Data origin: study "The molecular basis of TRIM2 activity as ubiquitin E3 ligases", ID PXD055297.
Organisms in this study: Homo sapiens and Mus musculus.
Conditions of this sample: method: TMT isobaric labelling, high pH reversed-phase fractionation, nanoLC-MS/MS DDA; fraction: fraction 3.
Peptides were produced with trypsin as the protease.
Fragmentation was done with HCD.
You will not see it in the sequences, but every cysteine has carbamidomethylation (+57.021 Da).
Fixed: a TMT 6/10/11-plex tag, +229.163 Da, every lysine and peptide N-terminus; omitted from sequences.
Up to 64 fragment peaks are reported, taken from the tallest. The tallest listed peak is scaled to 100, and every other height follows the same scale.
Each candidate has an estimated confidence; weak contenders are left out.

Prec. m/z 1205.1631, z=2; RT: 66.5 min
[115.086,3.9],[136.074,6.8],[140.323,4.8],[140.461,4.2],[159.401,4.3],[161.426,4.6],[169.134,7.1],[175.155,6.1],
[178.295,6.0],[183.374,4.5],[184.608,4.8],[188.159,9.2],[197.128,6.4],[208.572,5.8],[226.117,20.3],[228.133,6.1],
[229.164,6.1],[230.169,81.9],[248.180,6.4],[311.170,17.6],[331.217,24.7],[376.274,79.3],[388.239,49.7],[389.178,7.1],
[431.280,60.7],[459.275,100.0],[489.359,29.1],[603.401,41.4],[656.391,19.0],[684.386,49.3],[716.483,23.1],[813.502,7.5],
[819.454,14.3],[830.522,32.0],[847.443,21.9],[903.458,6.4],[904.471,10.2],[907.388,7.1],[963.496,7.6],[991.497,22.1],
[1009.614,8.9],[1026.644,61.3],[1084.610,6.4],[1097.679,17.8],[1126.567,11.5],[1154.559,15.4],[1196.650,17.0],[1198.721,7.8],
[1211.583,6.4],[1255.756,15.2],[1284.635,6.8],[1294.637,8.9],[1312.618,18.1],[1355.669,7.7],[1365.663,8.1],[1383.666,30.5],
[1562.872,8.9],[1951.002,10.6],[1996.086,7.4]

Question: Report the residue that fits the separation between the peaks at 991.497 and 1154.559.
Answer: It works out to 163.062, which fits tyrosine (Y) (residue mass 163.063).

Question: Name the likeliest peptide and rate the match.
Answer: TGAPQYGSYGTAPVNLNIK, probability 0.99

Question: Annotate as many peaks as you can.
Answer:
136.074 → imm(Y)
169.134 → int. PV-CO
197.128 → int. PV
226.117 → int. PQ
228.133 → int. NL
230.169 → cleaved tag
311.170 → int. PVN
331.217 → b1
376.274 → y1
388.239 → b2
389.178 → int. PQY
431.280 → a3
459.275 → b3
489.359 → y2
603.401 → y3
656.391 → a5
684.386 → b5
716.483 → y4
813.502 → y5-NH3
819.454 → a6
830.522 → y5
847.443 → b6
904.471 → b7
991.497 → b8
1009.614 → y7-NH3
1026.644 → y7
1097.679 → y8
1126.567 → a9
1154.559 → b9
1196.650 → precursor-NH3 2+
1198.721 → y9
1211.583 → b10
1255.756 → y10
1284.635 → a11
1294.637 → b11-H2O
1312.618 → b11
1355.669 → a12
1365.663 → b12-H2O
1383.666 → b12
1562.872 → y13
1951.002 → y16